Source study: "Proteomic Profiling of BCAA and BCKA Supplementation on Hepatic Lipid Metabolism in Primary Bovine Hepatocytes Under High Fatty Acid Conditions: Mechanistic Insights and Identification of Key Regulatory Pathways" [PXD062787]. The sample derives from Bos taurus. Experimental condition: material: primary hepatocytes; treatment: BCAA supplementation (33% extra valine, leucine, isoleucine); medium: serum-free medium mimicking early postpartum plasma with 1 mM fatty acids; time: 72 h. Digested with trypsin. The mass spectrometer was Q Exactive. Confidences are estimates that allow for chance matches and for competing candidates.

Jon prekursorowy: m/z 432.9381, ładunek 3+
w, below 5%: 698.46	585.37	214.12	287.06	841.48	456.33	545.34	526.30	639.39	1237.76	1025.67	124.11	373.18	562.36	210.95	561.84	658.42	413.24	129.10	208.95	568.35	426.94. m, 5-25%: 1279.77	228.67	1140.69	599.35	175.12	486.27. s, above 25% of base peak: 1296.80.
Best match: TRDLLPSLLLR, probability 90%
Elemental formula: C58H105N17O16; Share of listed intensity explained: 66%; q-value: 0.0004; From protein: Vacuolar protein sorting 13 homolog B (VPS13B, A0A3Q1MEI1); Species: Bos taurus
Explained peaks: 175.12 (y1), 373.18 (b3), 426.94 (parent-H2O³⁺), 486.27 (b4), 561.84 (b10²⁺), 599.35 (b5), 698.46 (y6), 1296.80 (parent)